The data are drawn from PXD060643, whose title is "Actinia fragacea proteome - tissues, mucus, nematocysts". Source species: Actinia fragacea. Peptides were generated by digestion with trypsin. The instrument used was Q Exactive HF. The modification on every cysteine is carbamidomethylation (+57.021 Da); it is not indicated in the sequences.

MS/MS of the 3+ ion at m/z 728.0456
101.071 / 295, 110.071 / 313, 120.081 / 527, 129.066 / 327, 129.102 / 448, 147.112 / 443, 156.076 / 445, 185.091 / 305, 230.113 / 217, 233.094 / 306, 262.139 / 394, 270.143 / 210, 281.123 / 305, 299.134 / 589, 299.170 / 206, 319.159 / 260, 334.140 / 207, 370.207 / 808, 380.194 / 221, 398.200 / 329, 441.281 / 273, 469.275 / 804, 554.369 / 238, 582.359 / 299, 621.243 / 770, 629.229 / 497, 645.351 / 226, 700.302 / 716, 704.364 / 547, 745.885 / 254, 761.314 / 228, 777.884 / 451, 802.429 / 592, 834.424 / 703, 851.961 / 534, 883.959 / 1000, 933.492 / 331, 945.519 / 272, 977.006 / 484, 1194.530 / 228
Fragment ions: y1 +K (147.112), y2 +D (262.139), y6 (645.351), y13++ (704.364), y14++ +M[Oxidation] (777.884), y15++ +L (834.424), y16++ +V (883.959), y17++ +V (933.492), y18++ +S (977.006), b2 +GA (129.066), b3 +T (230.113), y1-H2O (129.102), y14-CH4SO++ (745.885), y15-CH4SO++ (802.429), y16-CH4SO++ (851.961), b4-H2O (299.134), b5-H2O (398.200), a2 (101.071), imm(H) (110.071)
ID: GATSVVLM[Oxidation]SHLGRPDGQVVDK (99%)
Modified residues: oxidation on M8
Elemental formula: C92H156N28O31S
Calculated mass: 2181.1212 Da
Error: -2.9 ppm
Matched intensity: 51%
Bond coverage: 10 of 20
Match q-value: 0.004
From protein: Phosphoglycerate kinase (LOC116299999, A0A6P8IBD6)
Protein positions: 53-73
Observed mass: 2181.115 Da